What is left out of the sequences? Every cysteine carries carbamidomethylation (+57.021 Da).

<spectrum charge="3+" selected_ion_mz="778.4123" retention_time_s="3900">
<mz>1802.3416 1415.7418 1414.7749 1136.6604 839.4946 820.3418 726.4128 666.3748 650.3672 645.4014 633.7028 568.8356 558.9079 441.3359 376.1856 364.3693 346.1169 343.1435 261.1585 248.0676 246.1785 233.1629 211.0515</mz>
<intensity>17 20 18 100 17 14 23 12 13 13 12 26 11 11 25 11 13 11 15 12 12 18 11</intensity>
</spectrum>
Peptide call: NACSLLFLDYPSILHELTVK
Certainty: highly likely
Chemical formula: C107H169N25O31S; Monoisotopic mass: 2332.2137 Da; Error: +0.6 ppm; Explained intensity: 63%; Neutral mass: 2332.215 Da; Stretches of unproven order: N1-C3, S4-D9, P11-I13, H15-T18, V19-K20
Fragment ions: internal LF-28 233.1629; y2 246.1785; internal CS 248.0676; internal LF 261.1585; b3 346.1169; internal FLD 376.1856; y10^2+ 568.8356; y11^2+ 650.3672; y6 726.4128; y7 839.4946; y10 1136.6604

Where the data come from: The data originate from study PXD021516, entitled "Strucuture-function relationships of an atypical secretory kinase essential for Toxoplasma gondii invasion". Sample organism: Toxoplasma gondii GT1. Digestion of the proteins employed trypsin. Instrument of acquisition: Q Exactive Plus.